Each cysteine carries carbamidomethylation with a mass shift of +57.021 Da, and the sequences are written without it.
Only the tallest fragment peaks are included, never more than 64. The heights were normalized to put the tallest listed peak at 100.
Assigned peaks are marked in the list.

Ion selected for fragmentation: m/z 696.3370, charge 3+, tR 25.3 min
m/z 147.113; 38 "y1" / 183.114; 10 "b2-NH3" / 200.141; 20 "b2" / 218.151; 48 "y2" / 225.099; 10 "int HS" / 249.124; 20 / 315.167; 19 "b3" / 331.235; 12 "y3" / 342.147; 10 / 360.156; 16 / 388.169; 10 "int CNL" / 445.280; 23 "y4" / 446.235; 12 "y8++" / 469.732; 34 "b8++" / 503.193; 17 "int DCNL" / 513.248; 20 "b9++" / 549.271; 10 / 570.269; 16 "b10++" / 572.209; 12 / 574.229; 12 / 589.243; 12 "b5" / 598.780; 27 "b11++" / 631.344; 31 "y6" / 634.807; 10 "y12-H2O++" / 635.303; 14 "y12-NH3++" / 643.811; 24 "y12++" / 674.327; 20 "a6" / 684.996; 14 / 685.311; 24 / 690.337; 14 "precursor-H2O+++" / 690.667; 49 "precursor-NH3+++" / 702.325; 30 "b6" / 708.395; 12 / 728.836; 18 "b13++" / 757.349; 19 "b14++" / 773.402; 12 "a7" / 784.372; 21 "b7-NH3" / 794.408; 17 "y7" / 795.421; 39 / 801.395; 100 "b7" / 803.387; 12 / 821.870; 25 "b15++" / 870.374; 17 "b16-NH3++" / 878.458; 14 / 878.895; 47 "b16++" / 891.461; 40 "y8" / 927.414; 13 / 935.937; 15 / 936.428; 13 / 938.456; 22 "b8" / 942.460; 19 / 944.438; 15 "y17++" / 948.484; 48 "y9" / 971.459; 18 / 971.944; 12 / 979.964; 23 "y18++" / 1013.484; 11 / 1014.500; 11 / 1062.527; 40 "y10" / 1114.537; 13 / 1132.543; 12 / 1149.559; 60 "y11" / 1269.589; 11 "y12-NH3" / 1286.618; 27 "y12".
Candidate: KADCNLVHSNGPYGENLAK
Est. probability: 0.99
Close rivals: none
Molecular formula: C88H139N27O30S | Precursor mass error: -0.5 ppm | Share of listed intensity explained: 76% | Precursor neutral mass: 2085.989 Da

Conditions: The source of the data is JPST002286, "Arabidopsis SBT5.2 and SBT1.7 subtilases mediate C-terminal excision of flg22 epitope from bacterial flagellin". Proteolytic enzyme: trypsin. Fragmentation was carried out by HCD, with Q Exactive as the instrument.